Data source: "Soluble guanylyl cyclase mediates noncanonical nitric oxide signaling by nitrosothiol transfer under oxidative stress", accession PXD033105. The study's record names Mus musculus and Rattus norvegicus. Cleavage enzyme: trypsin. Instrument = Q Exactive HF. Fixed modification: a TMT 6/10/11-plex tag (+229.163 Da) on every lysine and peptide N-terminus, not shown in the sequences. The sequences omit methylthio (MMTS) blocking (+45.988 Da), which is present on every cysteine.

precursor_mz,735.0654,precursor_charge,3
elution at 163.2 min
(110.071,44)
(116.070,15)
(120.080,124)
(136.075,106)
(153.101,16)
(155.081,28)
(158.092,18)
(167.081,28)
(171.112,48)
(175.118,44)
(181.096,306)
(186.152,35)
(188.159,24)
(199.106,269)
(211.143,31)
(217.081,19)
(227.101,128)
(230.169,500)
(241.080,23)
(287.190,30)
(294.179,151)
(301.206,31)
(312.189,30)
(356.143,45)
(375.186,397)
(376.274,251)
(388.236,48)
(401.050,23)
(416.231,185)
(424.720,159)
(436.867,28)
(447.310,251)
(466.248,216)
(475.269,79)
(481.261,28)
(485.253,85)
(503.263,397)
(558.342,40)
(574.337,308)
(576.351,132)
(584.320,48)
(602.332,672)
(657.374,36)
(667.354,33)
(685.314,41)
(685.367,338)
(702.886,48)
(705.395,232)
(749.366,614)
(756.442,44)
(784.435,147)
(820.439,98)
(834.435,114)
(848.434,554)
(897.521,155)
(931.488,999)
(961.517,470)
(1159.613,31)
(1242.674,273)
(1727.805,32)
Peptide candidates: {"GESVM(ox)VLPTLPEEEAK": "99%"}
Share of listed intensity explained: 86% | Bonds covered: 14 of 15 | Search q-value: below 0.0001 | Taxon: Rattus norvegicus | Neutral mass: 2202.174 Da
Interpreted peaks: 931.49 (y6); 602.33 (b4); 749.37 (b5); 848.43 (b6); 230.17 (cleaved tag); 961.52 (b7); 503.26 (b3); 685.37 (b5-64); 574.34 (a4); 181.10 (int(PT-18)); 1242.67 (y9); 199.11 (int(PT)); 376.27 (y1); 447.31 (y2); 705.40 (y4); 466.25 (y6^2+); 416.23 (b2); 897.52 (b7-64); 294.18 (int(LPT-18)); 784.44 (b6-64); 576.35 (y3); 227.10 (int(PE)); 834.44 (y5); 820.44 (a6); 485.25 (b3-18); 475.27 (a3); 584.32 (b4-18); 171.11 (int(PT-28)); 388.24 (a2); 356.14 (int(PEE)); 558.34 (y3-18); 1159.61 (b9); 211.14 (int(LP)); 287.19 (b1); 312.19 (int(LPT)); 217.08 (int(ES))